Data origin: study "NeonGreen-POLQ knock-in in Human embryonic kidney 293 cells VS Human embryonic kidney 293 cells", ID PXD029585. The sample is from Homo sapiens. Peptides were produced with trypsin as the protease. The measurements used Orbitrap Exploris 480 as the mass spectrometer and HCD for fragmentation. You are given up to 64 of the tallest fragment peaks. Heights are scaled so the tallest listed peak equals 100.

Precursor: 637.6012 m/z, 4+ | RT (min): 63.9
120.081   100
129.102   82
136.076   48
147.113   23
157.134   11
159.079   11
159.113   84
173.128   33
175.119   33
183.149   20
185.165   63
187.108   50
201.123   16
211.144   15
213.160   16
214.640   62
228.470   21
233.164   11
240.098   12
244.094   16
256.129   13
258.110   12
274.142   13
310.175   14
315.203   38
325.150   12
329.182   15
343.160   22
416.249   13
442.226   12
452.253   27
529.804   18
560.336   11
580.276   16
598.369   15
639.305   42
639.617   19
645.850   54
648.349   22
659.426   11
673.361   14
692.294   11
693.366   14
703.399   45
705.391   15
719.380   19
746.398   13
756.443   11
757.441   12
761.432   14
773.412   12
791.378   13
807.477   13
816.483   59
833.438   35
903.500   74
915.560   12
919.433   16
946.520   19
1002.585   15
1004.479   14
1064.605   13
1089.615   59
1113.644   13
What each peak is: {"147.113": "y1", "310.175": "y2", "756.443": "y6", "648.349": "y11(2+)", "213.160": "b2", "129.102": "y1-18", "185.165": "a2", "136.076": "Imm-Y"}
Peptide call: VIQDVLEDKVLSVHTDPVHLYK [60%]; or anything else [40%]